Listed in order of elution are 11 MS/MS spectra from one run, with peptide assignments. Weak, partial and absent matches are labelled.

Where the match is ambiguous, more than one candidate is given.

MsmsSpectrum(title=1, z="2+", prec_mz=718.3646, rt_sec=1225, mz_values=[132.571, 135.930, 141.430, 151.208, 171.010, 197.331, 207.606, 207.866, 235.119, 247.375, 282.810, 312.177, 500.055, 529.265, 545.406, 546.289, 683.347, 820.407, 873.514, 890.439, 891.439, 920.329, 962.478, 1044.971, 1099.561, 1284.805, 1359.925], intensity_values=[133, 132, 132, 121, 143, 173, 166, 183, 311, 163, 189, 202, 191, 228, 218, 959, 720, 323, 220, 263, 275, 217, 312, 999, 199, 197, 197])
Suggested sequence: APAPHAAHHPHHR
Reliability: 99%
Other candidates: none in contention
Matched intensity: 48% | Residues the ladder does not order: A1-H5, P10-H11, H12-R13
Ions assigned: y4 = 546.289 | y5 = 683.347 | y6 = 820.407 | y8 = 962.478 | int. PH = 235.119 | y7 = 891.439 | b9 = 890.439 | y4-NH3 = 529.265 | y2 = 312.177

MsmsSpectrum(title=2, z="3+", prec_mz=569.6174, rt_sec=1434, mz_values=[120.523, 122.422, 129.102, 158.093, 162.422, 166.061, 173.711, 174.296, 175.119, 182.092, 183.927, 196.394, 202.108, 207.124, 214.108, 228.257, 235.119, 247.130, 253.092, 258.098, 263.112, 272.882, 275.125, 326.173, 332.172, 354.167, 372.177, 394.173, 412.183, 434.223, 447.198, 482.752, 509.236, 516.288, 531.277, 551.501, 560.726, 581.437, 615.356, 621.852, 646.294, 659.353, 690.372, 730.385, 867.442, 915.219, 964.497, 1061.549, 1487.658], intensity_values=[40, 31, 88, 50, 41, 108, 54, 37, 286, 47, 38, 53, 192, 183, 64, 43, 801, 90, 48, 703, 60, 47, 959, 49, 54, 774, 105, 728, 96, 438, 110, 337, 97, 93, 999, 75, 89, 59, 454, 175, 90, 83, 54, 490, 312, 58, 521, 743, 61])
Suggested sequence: HHHPHPPHDVNGVAR
Reliability: 99%
Other candidates: none in contention
Matched intensity: 72% | Residues the ladder does not order: N11-A14
Ions assigned: y10(2+) = 531.277 | b2 = 275.125 | int. HP = 235.119 | y10 = 1061.549 | b3-H2O = 394.173 | y9 = 964.497 | y7 = 730.385 | y6 = 615.356 | y8(2+) = 434.223 | y9(2+) = 482.752 | y8 = 867.442 | y1 = 175.119 | int. HP-CO = 207.124 | int. PPHD = 447.198 | b6(2+) = 372.177 | b4 = 509.236 | b3 = 412.183 | y5 = 516.288 | b5 = 646.294 | a2 = 247.130 | int. PHP = 332.172 | y1-NH3 = 158.093 | int. HD = 253.092

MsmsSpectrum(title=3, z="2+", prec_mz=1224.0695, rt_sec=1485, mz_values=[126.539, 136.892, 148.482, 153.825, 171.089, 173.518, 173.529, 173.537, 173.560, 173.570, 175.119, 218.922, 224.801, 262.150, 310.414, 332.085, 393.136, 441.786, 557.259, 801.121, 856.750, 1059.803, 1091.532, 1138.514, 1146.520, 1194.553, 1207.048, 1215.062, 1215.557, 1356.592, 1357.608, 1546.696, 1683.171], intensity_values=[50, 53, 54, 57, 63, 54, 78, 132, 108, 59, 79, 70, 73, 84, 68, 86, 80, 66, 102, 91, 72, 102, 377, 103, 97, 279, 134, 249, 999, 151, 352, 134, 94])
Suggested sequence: HGPQHSTRPENDTVSLNGEESR
Reliability: 60%
Other candidates: something else, probability 40%
Ions assigned: parent-NH3(2+) = 1215.557 | y10 = 1091.532 | parent-H2O(2+) = 1215.062 | b12 = 1356.592 | y14 = 1546.696 | b5 = 557.259 | y2 = 262.150 | y1 = 175.119

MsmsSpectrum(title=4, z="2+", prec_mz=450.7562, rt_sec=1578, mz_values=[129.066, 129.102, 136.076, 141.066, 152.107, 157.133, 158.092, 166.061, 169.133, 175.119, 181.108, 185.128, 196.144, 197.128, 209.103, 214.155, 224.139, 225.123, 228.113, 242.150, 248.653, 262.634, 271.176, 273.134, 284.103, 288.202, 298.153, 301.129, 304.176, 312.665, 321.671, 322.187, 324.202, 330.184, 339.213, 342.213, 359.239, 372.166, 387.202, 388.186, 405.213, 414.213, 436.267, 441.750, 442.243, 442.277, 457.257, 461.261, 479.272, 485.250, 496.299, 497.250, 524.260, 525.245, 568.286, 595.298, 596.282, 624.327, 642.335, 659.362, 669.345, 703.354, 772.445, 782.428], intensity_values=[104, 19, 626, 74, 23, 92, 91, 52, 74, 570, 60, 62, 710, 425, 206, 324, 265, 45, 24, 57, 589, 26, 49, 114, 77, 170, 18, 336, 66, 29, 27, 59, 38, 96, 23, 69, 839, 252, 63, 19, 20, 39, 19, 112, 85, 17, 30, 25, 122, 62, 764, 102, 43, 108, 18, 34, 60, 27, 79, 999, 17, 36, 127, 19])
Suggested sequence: QLYHAIR
Reliability: 99%
Other candidates: none in contention
Matched intensity: 79% | Residues the ladder does not order: none
Ions assigned: y5 = 659.362 | y3 = 359.239 | y4 = 496.299 | Y immonium = 136.076 | y4(2+) = 248.653 | y1 = 175.119 | int. YH = 301.129 | a2 = 214.155 | b2-H2O = 224.139 | int. YHA = 372.166 | int. HA = 209.103 | y2 = 288.202 | y6 = 772.445 | y4-NH3 = 479.272 | int. YH-CO = 273.134 | parent-H2O(2+) = 441.750 | b4-NH3 = 525.245 | y5(2+) = 330.184 | int. AI-CO = 157.133 | y1-NH3 = 158.092 | parent-NH3(2+) = 442.243 | y5-NH3 = 642.335 | y3-NH3 = 342.213 | b3-H2O = 387.202 | int. LYHA = 485.250 | int. AI = 185.128 | int. HA-CO = 181.108 | b5-NH3 = 596.282 | int. HAI = 322.187 | b2 = 242.150 | y2-NH3 = 271.176 | b2-NH3 = 225.123 | b4-H2O = 524.260 | int. LYH = 414.213 | b5-H2O = 595.298 | y5-NH3(2+) = 321.671 | b4-H2O(2+) = 262.634 | b3 = 405.213 | b3-NH3 = 388.186 | b5-H2O(2+) = 298.153

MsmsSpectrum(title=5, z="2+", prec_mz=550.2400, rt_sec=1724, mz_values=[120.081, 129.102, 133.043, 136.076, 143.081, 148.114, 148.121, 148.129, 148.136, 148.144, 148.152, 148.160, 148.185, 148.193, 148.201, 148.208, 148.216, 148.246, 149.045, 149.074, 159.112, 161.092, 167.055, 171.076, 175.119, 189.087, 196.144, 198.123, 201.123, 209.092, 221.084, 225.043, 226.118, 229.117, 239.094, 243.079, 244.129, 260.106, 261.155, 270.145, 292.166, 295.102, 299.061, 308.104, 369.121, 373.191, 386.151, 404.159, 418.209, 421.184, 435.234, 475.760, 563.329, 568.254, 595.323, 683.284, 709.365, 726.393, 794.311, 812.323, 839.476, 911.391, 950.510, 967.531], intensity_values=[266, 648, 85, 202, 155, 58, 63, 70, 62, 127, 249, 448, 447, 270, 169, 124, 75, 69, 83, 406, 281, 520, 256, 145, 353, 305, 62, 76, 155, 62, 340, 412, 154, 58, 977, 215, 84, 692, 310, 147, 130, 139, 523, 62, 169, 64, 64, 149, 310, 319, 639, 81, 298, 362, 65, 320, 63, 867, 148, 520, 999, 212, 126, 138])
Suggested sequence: TSVEDFC(cam)NK
Reliability: 99%
Other candidates: none in contention
Matched intensity: 28% | Residues the ladder does not order: T1-S2, N8-K9
Ions assigned: y1-H2O = 129.102 | a2 = 161.092 | y6 = 812.323 | y4 = 568.254 | y5 = 683.284 | y3 = 421.184 | y2 = 261.155 | b2 = 189.087 | F immonium = 120.081 | y7 = 911.391 | y3-NH3 = 404.159 | y6-H2O = 794.311 | b3-H2O = 270.145 | b2-H2O = 171.076 | C(cam) immonium = 133.043 | y2-NH3 = 244.129

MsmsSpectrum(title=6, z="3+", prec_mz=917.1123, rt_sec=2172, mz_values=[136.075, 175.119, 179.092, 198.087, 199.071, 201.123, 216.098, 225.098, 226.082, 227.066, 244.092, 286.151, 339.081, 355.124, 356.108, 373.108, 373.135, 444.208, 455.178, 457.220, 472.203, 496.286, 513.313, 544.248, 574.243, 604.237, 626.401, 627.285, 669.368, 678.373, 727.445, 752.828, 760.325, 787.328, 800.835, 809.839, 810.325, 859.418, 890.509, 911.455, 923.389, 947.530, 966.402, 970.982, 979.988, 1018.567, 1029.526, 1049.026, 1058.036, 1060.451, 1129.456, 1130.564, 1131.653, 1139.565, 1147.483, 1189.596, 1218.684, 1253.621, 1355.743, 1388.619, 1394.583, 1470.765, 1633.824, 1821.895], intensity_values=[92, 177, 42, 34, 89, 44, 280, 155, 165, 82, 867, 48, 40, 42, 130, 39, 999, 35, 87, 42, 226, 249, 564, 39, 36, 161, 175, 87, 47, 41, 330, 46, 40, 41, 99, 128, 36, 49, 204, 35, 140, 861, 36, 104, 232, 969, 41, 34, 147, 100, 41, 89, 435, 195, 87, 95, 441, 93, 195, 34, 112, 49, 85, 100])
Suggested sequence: NEEVYGVHSTYDHSLAGYTLPLQR
Reliability: 99%
Other candidates: none in contention
Matched intensity: 88% | Residues the ladder does not order: N1-E2, S9-T10, P21-Q23
Ions assigned: b3 = 373.135 | y9 = 1018.567 | b2 = 244.092 | y8 = 947.530 | y4 = 513.313 | y11 = 1218.684 | y10 = 1131.653 | y6 = 727.445 | a2 = 216.098 | y4-NH3 = 496.286 | y17(2+) = 979.988 | b4 = 472.203 | y7 = 890.509 | y20(2+) = 1139.565 | y12 = 1355.743 | y1 = 175.119 | y5 = 626.401 | b2-H2O = 226.082 | int. HS = 225.098 | y19(2+) = 1058.036 | b3-NH3 = 356.108 | b14(2+) = 809.839 | b12 = 1394.583 | y17-H2O(2+) = 970.982 | y16 = 1821.895 | b14-H2O(2+) = 800.835 | y22(2+) = 1253.621 | Y immonium = 136.075 | y20-H2O(2+) = 1130.564 | b4-NH3 = 455.178 | y14 = 1633.824 | b2-NH3 = 227.066 | y13 = 1470.765 | y2-NH3 = 286.151 | y12-H2O(2+) = 669.368 | int. SL = 201.123 | int. YGVH = 457.220 | b3-H2O = 355.124 | y12(2+) = 678.373 | y18(2+) = 1029.526 | y16(2+) = 911.455 | a4 = 444.208 | y19-H2O(2+) = 1049.026

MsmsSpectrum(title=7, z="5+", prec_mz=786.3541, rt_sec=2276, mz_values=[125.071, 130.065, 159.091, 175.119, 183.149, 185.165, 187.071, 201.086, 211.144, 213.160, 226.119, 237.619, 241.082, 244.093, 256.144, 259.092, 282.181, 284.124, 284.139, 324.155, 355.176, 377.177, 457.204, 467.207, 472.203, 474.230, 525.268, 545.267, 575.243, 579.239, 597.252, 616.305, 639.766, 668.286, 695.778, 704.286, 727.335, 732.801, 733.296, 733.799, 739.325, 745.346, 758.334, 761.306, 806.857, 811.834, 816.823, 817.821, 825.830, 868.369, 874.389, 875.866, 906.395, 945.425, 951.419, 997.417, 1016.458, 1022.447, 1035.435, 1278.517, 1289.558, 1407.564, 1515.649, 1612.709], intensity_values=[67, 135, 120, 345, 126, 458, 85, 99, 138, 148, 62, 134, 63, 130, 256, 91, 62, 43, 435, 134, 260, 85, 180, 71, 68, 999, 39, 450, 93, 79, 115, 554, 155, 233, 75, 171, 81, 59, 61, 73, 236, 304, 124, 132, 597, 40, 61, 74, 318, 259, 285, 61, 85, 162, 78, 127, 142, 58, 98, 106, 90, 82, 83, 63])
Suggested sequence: VIPLAQDHEDENEEGGEVPWAPPEGSEAAEEAAPSDR
Reliability: 90%
Other candidates: none in contention
Matched intensity: 70% | Residues the ladder does not order: V1-I2, P3-A21, P23-E24, G25-E27, S35-D36
Ions assigned: y4 = 474.230 | y16(2+) = 806.857 | y6 = 616.305 | a2 = 185.165 | y5 = 545.267 | int. PW = 284.139 | y1 = 175.119 | y7 = 745.346 | y8 = 874.389 | int. PWA = 355.176 | int. PW-CO = 256.144 | y4-NH3 = 457.204 | y9 = 945.425 | b2 = 213.160 | y10 = 1016.458 | int. IP = 211.144 | y4(2+) = 237.619 | int. PPE = 324.155 | int. QD = 244.093 | int. IP-CO = 183.149 | y15(2+) = 758.334 | W immonium = 159.091 | int. PPEGSE = 597.252 | int. EA = 201.086 | int. EE = 259.092 | y13 = 1289.558 | y3 = 377.177 | int. EG = 187.071 | y15 = 1515.649 | y7-H2O = 727.335 | int. EE-H2O = 241.082 | y16 = 1612.709 | int. PLA = 282.181 | int. PEG = 284.124 | int. PLAQD = 525.268

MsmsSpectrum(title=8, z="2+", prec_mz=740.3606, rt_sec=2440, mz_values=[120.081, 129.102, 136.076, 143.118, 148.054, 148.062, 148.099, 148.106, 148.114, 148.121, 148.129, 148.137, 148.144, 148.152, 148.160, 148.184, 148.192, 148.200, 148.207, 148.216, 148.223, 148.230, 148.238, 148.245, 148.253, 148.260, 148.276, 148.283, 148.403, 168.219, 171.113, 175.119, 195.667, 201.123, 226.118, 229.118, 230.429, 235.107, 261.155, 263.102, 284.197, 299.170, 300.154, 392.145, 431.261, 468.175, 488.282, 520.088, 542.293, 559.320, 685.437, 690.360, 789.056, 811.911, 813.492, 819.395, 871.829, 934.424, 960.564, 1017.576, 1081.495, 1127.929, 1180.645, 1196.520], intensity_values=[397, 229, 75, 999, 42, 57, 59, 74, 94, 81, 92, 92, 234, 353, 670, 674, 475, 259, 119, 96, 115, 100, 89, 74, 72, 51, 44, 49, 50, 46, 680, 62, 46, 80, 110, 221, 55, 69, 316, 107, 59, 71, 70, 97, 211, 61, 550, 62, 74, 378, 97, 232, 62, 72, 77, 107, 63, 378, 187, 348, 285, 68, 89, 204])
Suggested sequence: AVIDFDEMAGGLNK
Reliability: 99%
Other candidates: none in contention
Matched intensity: 50% | Residues the ladder does not order: A1-V2, G11-L12, N13-K14
Ions assigned: a2 = 143.118 | b2 = 171.113 | y5 = 488.282 | F immonium = 120.081 | y9 = 934.424 | y6 = 559.320 | y2 = 261.155 | y10 = 1081.495 | y7 = 690.360 | y1-H2O = 129.102 | int. ID = 229.118 | y4 = 431.261 | y11 = 1196.520 | y8 = 819.395 | int. DF = 263.102 | int. FDE = 392.145 | int. ID-CO = 201.123 | y6-NH3 = 542.293 | int. AGGL = 299.170 | int. DF-CO = 235.107 | b3 = 284.197
Looks chimeric with: LGEYGFQNALIVR (2+), giving y1 = 175.119 | b3 = 300.154 | y6 = 685.437 | y7 = 813.492 | y8 = 960.564 | y10 = 1180.645

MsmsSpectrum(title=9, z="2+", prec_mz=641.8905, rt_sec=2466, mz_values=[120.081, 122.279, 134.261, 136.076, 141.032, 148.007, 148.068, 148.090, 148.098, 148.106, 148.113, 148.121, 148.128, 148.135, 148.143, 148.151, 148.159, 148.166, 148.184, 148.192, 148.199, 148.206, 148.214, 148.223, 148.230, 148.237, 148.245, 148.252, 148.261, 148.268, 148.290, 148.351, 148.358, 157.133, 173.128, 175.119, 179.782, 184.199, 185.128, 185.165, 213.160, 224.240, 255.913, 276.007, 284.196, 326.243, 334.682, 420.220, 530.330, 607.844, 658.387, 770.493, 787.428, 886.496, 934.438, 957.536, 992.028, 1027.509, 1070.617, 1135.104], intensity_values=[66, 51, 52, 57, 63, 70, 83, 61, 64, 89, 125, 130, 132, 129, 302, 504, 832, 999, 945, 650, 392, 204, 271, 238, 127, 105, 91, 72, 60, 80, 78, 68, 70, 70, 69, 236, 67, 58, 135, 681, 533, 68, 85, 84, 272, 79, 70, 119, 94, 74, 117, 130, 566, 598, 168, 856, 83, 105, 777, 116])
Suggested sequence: LVLAVEQEILR
Reliability: 99%
Other candidates: none in contention
Matched intensity: 35% | Residues the ladder does not order: L1-V2, E8-L10
Ions assigned: y8 = 957.536 | y9 = 1070.617 | a2 = 185.165 | y7 = 886.496 | y6 = 787.428 | b2 = 213.160 | int. VLA = 284.196 | y1 = 175.119 | y5 = 658.387 | y4 = 530.330 | b3 = 326.243

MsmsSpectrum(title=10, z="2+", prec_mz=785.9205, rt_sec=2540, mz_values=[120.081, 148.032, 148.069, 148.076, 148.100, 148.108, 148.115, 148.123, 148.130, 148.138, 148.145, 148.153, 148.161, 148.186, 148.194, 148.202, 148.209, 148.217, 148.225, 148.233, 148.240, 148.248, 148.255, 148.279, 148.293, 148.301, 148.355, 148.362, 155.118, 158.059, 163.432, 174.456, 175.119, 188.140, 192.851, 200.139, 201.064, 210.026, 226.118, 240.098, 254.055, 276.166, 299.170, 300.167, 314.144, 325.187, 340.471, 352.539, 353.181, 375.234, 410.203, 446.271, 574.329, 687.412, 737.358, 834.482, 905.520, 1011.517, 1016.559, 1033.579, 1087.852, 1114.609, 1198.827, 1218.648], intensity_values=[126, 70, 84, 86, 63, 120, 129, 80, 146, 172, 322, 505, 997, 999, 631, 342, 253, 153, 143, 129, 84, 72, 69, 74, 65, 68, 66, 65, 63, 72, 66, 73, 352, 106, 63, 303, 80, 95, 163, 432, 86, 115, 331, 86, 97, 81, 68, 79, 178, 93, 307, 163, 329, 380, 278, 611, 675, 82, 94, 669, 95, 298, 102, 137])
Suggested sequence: (pyro)-QQLGQQAFLQAVTR
Reliability: 99%
Other candidates: none in contention
Matched intensity: 41% | Residues the ladder does not order: Q1-Q2
Ions assigned: y8 = 905.520 | y9 = 1033.579 | y7 = 834.482 | b2 = 240.098 | y6 = 687.412 | y1 = 175.119 | int. QLG = 299.170 | y5 = 574.329 | b4 = 410.203 | b7 = 737.358 | b3 = 353.181 | y4 = 446.271 | y11 = 1218.648 | F immonium = 120.081 | y2 = 276.166 | int. GQQ = 314.144 | y9-NH3 = 1016.559 | y3 = 375.234 | a3 = 325.187

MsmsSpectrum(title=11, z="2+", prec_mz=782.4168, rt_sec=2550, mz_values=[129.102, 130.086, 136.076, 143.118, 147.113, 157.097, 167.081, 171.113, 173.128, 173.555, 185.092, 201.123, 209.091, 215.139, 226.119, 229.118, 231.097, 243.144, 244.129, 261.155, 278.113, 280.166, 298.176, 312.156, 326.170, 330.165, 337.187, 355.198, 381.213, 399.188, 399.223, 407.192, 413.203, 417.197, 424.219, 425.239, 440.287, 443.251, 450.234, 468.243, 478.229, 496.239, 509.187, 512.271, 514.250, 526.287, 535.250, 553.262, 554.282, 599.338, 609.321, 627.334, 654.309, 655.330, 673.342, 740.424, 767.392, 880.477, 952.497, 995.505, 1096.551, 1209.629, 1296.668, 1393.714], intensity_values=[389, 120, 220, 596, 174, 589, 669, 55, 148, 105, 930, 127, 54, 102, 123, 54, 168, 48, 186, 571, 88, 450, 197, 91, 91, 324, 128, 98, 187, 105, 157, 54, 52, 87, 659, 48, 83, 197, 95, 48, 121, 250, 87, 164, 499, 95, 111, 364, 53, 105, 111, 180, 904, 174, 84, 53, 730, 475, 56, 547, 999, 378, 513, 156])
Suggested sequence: GLPSLTDILTEYNK
Reliability: 99%
Other candidates: none in contention
Matched intensity: 85% | Residues the ladder does not order: G1-L2
Ions assigned: y9 = 1096.551 | int. PS = 185.092 | y5 = 654.309 | y6 = 767.392 | int. PS-H2O = 167.081 | y3 = 424.219 | a2 = 143.118 | int. PS-CO = 157.097 | y2 = 261.155 | y8 = 995.505 | y11 = 1296.668 | int. PSLTD = 514.250 | y7 = 880.477 | int. LPS-H2O = 280.166 | y1-H2O = 129.102 | y10 = 1209.629 | y4 = 553.262 | int. LTD = 330.165 | Y immonium = 136.076 | int. LPS = 298.176 | int. LTDI = 443.251 | y2-NH3 = 244.129 | int. PSLTDI = 627.334 | y1 = 147.113 | int. TE = 231.097 | int. PSLT = 399.223 | y12 = 1393.714 | int. SL-CO = 173.128 | b4-H2O = 337.187 | int. SL = 201.123 | y1-NH3 = 130.086 | y4-H2O = 535.250 | int. LT = 215.139 | b4 = 355.198 | int. LTD-H2O = 312.156 | int. YN = 278.113 | int. SLTD = 417.197 | b2 = 171.113 | y3-NH3 = 407.192 | int. DI = 229.118 | y2-H2O = 243.144

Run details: Digestion enzyme: trypsin. Instrument: Orbitrap Fusion.